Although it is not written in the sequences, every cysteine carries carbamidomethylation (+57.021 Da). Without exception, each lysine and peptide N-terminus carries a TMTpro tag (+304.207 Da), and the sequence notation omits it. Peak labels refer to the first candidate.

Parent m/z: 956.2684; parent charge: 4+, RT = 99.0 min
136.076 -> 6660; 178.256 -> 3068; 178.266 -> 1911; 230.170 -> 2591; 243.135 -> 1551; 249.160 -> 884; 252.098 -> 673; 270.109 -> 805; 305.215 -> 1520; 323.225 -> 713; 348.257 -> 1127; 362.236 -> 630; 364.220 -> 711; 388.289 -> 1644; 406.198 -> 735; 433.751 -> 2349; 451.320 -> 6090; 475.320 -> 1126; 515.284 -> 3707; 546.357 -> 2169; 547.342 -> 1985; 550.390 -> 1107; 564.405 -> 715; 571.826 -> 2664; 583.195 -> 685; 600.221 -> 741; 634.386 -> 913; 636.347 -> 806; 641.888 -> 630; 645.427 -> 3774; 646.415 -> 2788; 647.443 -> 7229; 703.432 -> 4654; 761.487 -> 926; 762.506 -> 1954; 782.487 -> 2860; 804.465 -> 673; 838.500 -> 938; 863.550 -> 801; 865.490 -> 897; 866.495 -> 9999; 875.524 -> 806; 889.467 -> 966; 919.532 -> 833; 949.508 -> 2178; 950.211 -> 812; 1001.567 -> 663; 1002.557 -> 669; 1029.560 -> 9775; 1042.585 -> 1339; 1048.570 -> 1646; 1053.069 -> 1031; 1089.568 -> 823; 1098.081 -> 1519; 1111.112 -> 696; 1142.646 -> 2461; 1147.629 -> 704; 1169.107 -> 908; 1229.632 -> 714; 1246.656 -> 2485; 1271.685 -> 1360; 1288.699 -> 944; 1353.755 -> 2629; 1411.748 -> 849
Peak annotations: y1 +K = 451.320, y2 +V = 550.390, y3 +P = 647.443, y4 +N = 761.487, y5 +N = 875.524, y8 +PCN = 1246.656, y14²⁺ = 1098.081, b2 +EL = 547.342, b3 +V = 646.415, b4 +G = 703.432, b5 +Y = 866.495, b6 +Y = 1029.560, b7 +I = 1142.646, b8 +E = 1271.685, b18²⁺ = 1288.699, y8-NH3 = 1229.632, y14-NH3²⁺ = 1089.568, b10-H2O = 1411.748, a5 = 838.500, a6 = 1001.567, internal IE = 243.135, internal YIE = 406.198, internal PCNNN = 600.221, internal GSGK = 634.386, imm Y = 136.076, whole tag = 305.215
Ranked matches: {"ELVGYYIEASVVGSGKWEPCNNNPVK": 0.99}
Calculated monoisotopic mass: 3821.0280 Da | Intensity explained: 56% | Protein match: Myomesin-1 (Myom1, Q62234) | Protein positions: 747-772 | Protein's organism: Mus musculus | Order not fixed by the main ion series: E1-L2, A9-V12, G13-E18, P19-N21

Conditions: This one is from Mus musculus. The sample: material: heart. The digestion used trypsin. Mass spectrometer: Orbitrap Fusion Lumos. Fragmentation method: HCD.